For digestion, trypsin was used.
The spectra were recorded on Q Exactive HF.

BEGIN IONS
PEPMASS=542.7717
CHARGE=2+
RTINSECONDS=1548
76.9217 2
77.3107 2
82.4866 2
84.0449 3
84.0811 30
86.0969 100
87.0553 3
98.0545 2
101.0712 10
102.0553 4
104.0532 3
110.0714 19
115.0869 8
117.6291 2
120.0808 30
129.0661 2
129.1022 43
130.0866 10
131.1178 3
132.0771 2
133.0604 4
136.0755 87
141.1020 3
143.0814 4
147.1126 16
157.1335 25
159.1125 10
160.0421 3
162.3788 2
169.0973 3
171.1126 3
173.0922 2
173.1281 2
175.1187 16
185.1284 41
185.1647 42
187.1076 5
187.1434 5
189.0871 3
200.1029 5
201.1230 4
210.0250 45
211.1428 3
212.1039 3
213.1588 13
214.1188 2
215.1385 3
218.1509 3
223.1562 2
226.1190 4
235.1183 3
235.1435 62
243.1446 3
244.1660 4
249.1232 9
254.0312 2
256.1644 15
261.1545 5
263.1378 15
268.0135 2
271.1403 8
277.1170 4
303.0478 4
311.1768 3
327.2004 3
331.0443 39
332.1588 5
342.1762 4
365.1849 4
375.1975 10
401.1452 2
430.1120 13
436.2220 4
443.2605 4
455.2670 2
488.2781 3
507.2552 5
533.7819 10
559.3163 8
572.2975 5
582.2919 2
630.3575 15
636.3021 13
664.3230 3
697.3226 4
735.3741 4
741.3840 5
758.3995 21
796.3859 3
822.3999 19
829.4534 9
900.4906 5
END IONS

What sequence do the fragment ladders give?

The neutral mass is 1083.529 Da for the 2+ precursor at m/z 542.7717.

y ladder, read from the C-terminal end, beginning with water plus a proton (19.018):
y1 147.1126: +128.0948 = K
y2 218.1509: +71.0383 = A
y3 365.1849: +147.0340 = M(+15.99)
y4 436.2220: +71.0371 = A
y5 507.2552: +71.0332 = A
y6 636.3021: +129.0469 = E
y7 735.3741: +99.0720 = V
y8 822.3999: +87.0258 = S
Mass difference, last y ion to MH+: 262.14 = maybe V + Y; order not shown

So far the sequence reads {262.14}SVEAAM[+15.9949]AK, with masses in place of the unread parts.

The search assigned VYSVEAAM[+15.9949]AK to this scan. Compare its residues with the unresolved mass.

- VY: calculated 262.132, observed 262.14
The peptide's calculated mass is 1083.527 Da.

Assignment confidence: secure, 99%
Interpreted peaks:
84.04,immonium E-H2O
84.08,immonium K-NH3
102.06,immonium E
104.05,immonium M
129.10,y1-H2O
130.09,y1-NH3
136.08,immonium Y
147.11,y1
201.12,y2-NH3
218.15,y2
235.14,a2
263.14,b2
332.16,b3-H2O
365.18,y3
436.22,y4
443.26,y5-CH4SO
507.26,y5
636.30,y6
735.37,y7
758.40,y8-CH4SO
822.40,y8